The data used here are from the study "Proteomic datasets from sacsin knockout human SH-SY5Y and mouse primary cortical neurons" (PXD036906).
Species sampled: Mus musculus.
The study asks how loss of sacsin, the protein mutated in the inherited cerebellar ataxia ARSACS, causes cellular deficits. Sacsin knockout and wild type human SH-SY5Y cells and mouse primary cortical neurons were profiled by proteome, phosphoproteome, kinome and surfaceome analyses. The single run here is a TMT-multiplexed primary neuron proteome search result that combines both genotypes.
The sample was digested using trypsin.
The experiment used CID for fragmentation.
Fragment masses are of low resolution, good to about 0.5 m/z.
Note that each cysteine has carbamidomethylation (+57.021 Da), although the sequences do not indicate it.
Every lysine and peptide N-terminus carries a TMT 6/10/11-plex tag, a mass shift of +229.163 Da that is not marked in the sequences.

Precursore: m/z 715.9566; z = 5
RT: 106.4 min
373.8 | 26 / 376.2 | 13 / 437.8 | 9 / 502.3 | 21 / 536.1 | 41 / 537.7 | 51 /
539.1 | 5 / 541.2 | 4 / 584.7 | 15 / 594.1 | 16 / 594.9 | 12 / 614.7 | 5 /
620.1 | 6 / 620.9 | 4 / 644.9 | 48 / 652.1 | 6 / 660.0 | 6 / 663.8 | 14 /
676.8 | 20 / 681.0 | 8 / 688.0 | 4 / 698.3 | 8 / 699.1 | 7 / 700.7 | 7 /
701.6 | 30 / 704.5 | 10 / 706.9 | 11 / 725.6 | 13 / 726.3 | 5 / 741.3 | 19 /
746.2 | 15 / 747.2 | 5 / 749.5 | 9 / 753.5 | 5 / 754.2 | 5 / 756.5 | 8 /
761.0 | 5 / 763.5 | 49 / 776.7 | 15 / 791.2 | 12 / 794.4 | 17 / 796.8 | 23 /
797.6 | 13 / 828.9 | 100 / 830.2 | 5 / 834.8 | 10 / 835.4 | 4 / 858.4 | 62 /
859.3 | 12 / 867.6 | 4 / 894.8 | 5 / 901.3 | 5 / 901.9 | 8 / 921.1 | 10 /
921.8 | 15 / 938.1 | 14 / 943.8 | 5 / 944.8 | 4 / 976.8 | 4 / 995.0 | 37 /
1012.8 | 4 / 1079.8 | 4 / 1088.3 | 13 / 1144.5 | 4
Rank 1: TQDHDENVALEACEFWLTLAEQPICK
Chance of being right: 99%
Other possibilities: none close
Modified residues: only the fixed ones
Molecular formula: C151[13C]8H245N37[15N]2O50S2
Matched intensity: 40%
Bonds covered: 14 of 25
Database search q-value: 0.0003
Protein's organism: Mus musculus
Neutral mass: 3574.747 Da
Peak assignments:
373.8 → y4++
376.2 → y1
437.8 → y5++
502.3 → y6++
536.1 → y2
537.7 → y7++
584.7 → b8++
644.9 → y9++
676.8 → b10++
741.3 → b11++
746.2 → y4
747.2 → y4 M+1
776.7 → b12++
794.4 → y11++
921.8 → b14++
995.0 → b15++
1088.3 → b16++
1144.5 → b17++